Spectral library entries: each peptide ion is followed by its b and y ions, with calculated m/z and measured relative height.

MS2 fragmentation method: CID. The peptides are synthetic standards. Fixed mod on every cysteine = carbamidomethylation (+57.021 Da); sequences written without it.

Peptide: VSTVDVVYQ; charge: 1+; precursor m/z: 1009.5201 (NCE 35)
310.140 = 5 <y2>;
409.208 = 4 <y3>;
502.251 = 14 <b5>;
508.277 = 10 <y4>;
601.319 = 59 <b6>;
623.304 = 6 <y5>;
700.388 = 100 <b7>;
722.372 = 5 <y6>;
823.420 = 12 <y7>;
863.451 = 64 <b8>;
910.452 = 5 <y8>

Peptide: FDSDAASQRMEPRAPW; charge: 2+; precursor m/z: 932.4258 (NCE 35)
302.150 = 2 <y2>;
607.236 = 4 <b6>;
626.341 = 48 <y5>;
629.311 = 1 <y10^2>;
700.349 = 51 <y12^2>;
746.336 = 13 <b13^2>;
755.383 = 2 <y6>;
757.862 = 2 <y13^2>;
781.854 = 4 <b14^2>;
801.378 = 100 <y14^2>;
830.381 = 2 <b15^2>;
858.892 = 1 <y15^2>;
886.424 = 5 <y7>;
978.428 = 2 <b9>;
1109.468 = 2 <b10>;
1238.511 = 36 <b11>

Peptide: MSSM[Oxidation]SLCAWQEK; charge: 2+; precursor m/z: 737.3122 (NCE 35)
276.155 = 7 <y2>;
306.112 = 2 <b3>;
404.214 = 26 <y3>;
453.147 = 9 <b4>;
540.179 = 3 <b5>;
584.760 = 7 <y9^2>;
590.293 = 46 <y4>;
628.276 = 46 <y10^2>;
653.263 = 14 <b6>;
661.330 = 43 <y5>;
671.792 = 19 <y11^2>;
813.294 = 7 <b7>;
821.361 = 100 <y6>;
884.331 = 12 <b8>;
934.445 = 27 <y7>;
1021.477 = 50 <y8>;
1070.410 = 19 <b9>;
1168.513 = 9 <y9>;
1198.469 = 14 <b10>;
1255.545 = 9 <y10>;
1327.512 = 13 <b11>;
1342.577 = 5 <y11>

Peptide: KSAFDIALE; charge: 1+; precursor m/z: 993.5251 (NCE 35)
434.240 = 4 <b4>;
549.267 = 20 <b5>;
560.293 = 3 <y5>;
662.351 = 35 <b6>;
733.388 = 45 <b7>;
846.472 = 100 <b8>;
865.430 = 2 <y8>

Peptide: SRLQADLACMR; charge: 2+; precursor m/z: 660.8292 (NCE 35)
244.140 = 5 <b2>;
306.159 = 3 <y2>;
357.224 = 2 <b3>;
428.238 = 2 <b8^2>;
466.190 = 5 <y3>;
482.721 = 1 <y8^2>;
485.283 = 4 <b4>;
508.253 = 1 <b9^2>;
537.227 = 10 <y4>;
539.263 = 2 <y9^2>;
556.320 = 5 <b5>;
573.773 = 5 <b10^2>;
617.313 = 3 <y10^2>;
650.311 = 100 <y5>;
671.347 = 88 <b6>;
765.338 = 15 <y6>;
784.431 = 7 <b7>;
836.375 = 21 <y7>;
855.468 = 17 <b8>;
964.434 = 11 <y8>;
1015.499 = 10 <b9>;
1077.518 = 21 <y9>;
1146.539 = 8 <b10>

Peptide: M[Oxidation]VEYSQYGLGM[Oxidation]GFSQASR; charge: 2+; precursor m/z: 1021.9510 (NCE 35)
333.188 = 6 <y3>;
376.154 = 10 <b3>;
461.247 = 7 <y4>;
539.217 = 10 <b4>;
548.279 = 29 <y5>;
626.249 = 4 <b5>;
645.301 = 1 <y12^2>;
695.347 = 7 <y6>;
709.330 = 2 <y13^2>;
752.369 = 39 <y7>;
754.308 = 11 <b6>;
834.378 = 5 <y15^2>;
899.404 = 36 <y8>;
917.371 = 34 <b7>;
948.433 = 1 <y17^2>;
956.425 = 100 <y9>;
974.392 = 7 <b8>;
1069.510 = 31 <y10>;
1087.476 = 40 <b9>;
1126.531 = 100 <y11>;
1144.498 = 9 <b10>;
1289.594 = 55 <y12>;
1291.533 = 18 <b11>;
1348.555 = 4 <b12>;
1417.653 = 17 <y13>;
1495.623 = 21 <b13>;
1504.685 = 34 <y14>;
1582.655 = 5 <b14>;
1667.748 = 18 <y15>;
1710.714 = 8 <b15>;
1781.751 = 9 <b16>;
1796.791 = 4 <y16>;
1868.783 = 7 <b17>

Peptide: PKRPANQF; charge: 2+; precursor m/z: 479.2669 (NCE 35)
166.086 = 10 <y1>;
226.155 = 10 <b2>;
294.145 = 21 <y2>;
332.698 = 19 <b6^2>;
366.693 = 4 <y6^2>;
382.256 = 100 <b3>;
396.727 = 98 <b7^2>;
408.188 = 10 <y3>;
430.741 = 4 <y7^2>;
550.346 = 33 <b5>;
576.278 = 71 <y5>;
664.389 = 73 <b6>;
732.379 = 8 <y6>;
792.448 = 8 <b7>

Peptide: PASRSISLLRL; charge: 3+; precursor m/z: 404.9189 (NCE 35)
169.097 = 4 <b2>;
201.147 = 2 <y3^2>;
206.619 = 1 <b4^2>;
250.135 = 5 <b5^2>;
257.689 = 2 <y4^2>;
288.203 = 7 <y2>;
301.205 = 2 <y5^2>;
306.677 = 7 <b6^2>;
350.193 = 11 <b7^2>;
357.747 = 3 <y6^2>;
412.230 = 1 <b4>;
463.277 = 2 <b9^2>;
479.314 = 3 <y8^2>;
499.262 = 2 <b5>;
514.371 = 17 <y4>;
522.830 = 58 <y9^2>;
541.327 = 9 <b10^2>;
558.348 = 100 <y10^2>;
601.403 = 17 <y5>;
612.346 = 4 <b6>;
699.378 = 2 <b7>;
714.487 = 1 <y6>

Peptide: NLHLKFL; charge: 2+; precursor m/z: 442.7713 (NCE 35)
132.102 = 3 <y1>;
228.134 = 11 <b2>;
260.678 = 2 <y4^2>;
279.170 = 29 <y2>;
329.208 = 100 <y5^2>;
365.193 = 23 <b3>;
377.224 = 50 <b6^2>;
385.750 = 30 <y6^2>;
407.265 = 14 <y3>;
478.277 = 18 <b4>;
520.349 = 29 <y4>;
606.372 = 23 <b5>;
657.408 = 70 <y5>;
753.441 = 9 <b6>

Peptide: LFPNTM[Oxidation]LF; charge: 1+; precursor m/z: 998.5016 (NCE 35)
527.253 = 3 <y4>;
573.303 = 10 <b5>;
720.339 = 15 <b6>;
738.349 = 100 <y6>;
833.423 = 22 <b7>;
885.417 = 2 <y7>

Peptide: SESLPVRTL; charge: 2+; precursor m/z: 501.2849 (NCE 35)
217.082 = 14 <b2>;
233.150 = 3 <y2>;
293.190 = 4 <y5^2>;
304.114 = 8 <b3>;
389.251 = 11 <y3>;
393.248 = 2 <y7^2>;
417.198 = 23 <b4>;
435.738 = 5 <b8^2>;
488.319 = 1 <y4>;
585.372 = 100 <y5>;
613.319 = 2 <b6>;
698.456 = 5 <y6>;
769.420 = 4 <b7>;
785.488 = 27 <y7>;
870.468 = 2 <b8>